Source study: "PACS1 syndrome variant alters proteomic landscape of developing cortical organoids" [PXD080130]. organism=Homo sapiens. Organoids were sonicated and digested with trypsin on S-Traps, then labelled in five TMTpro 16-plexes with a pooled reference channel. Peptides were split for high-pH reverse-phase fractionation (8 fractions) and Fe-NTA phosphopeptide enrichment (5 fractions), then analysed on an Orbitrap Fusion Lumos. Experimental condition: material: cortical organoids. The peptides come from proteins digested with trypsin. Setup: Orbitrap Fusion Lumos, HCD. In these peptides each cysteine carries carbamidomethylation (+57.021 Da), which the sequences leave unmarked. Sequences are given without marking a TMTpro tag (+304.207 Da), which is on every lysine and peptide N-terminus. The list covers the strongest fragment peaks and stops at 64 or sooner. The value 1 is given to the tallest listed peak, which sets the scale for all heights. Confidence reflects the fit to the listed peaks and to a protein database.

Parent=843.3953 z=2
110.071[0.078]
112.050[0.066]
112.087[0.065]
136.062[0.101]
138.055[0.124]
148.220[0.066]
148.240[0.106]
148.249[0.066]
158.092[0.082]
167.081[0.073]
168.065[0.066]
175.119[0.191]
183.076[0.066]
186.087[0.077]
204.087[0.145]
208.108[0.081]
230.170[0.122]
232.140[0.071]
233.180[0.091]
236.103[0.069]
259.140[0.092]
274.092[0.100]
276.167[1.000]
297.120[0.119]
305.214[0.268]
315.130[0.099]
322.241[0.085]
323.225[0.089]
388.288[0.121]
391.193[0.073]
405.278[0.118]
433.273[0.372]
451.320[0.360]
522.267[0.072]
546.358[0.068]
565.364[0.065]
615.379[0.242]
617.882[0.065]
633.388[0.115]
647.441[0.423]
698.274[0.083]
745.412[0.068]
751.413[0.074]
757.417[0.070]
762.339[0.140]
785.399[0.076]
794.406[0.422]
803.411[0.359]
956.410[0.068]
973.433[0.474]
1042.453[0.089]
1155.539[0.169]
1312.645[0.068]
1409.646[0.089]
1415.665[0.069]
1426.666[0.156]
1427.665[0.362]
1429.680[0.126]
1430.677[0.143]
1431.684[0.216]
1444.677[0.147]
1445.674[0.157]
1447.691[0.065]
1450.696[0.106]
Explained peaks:
* 175.119 = y1
* 276.167 = y2
* 391.193 = y3
* 762.339 = y7
* 973.433 = y9
* 433.273 = b1
* 546.358 = b2
* 158.092 = y1-NH3
* 259.140 = y2-NH3
* 956.410 = y9-NH3
* 1042.453 = y10-H3PO4
* 1155.539 = y11-H3PO4
* 615.379 = b3-H3PO4
* 1312.645 = b10-H3PO4
* 405.278 = a1
* 794.406 = precursor-H3PO4++
* 297.120 = internal GQE-H2O
* 315.130 = internal GQE
* 112.087 = imm(R-NH3)
* 305.214 = whole tag
Assignment: QLS[+79.9663]PNGGQEDTR
Chance of being right: 0.99
Runners-up: none
Modified residues: phosphorylation on S3; Chemical formula: C59[13C]7H110N19[15N]2O28P; Backbone bonds with an ion: 7 of 11; Taxon: Homo sapiens